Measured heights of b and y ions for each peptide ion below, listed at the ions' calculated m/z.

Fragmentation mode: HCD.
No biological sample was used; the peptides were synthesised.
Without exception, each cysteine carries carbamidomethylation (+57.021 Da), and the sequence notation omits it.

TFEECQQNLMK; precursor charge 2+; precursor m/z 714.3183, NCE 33
<pre>
147.113 / 508 y1
249.123 / 999 b2
278.153 / 436 y2
378.166 / 227 b3
391.237 / 119 y3
461.218 / 48 y7++
505.280 / 460 y4
507.209 / 30 b4
633.339 / 225 y5
761.397 / 214 y6
921.428 / 494 y7
1050.471 / 565 y8
1179.513 / 803 y9
</pre>

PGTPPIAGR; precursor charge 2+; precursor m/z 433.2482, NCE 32
<pre>
155.081 / 524 b2
175.119 / 300 y1
232.140 / 56 y2
256.129 / 421 b3
257.161 / 165 y5++
303.178 / 71 y3
305.687 / 999 y6++
353.182 / 28 b4
356.211 / 32 y7++
416.262 / 237 y4
450.235 / 41 b5
513.314 / 666 y5
610.367 / 927 y6
634.356 / 2 b7
691.377 / 2 b8
711.415 / 137 y7
768.436 / 323 y8
</pre>

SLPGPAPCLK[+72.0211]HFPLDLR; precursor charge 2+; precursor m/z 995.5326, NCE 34
<pre>
175.119 / 195 y1
201.123 / 58 b2
288.203 / 999 y2
298.176 / 32 b3
403.230 / 61 y3
613.367 / 320 y5
737.879 / 30 b13++
760.435 / 210 y6
846.948 / 152 y14++
897.494 / 338 y7
1097.610 / 179 y8
1210.694 / 106 y9
1692.889 / 86 y14
</pre>

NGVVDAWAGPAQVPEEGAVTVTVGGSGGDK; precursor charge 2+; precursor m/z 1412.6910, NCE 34
<pre>
172.072 / 92 b2
271.140 / 406 b3
370.208 / 72 b4
376.183 / 64 y4
463.215 / 81 y5
520.236 / 136 y6
556.273 / 80 b6
577.258 / 796 y7
676.326 / 230 y8
742.352 / 149 b7
777.374 / 715 y9
813.389 / 217 b8
870.410 / 98 b9
876.442 / 234 y10
977.490 / 432 y11
1076.558 / 162 y12
1147.595 / 89 y13
1204.617 / 229 y14
1559.755 / 999 y17
1658.823 / 170 y18
</pre>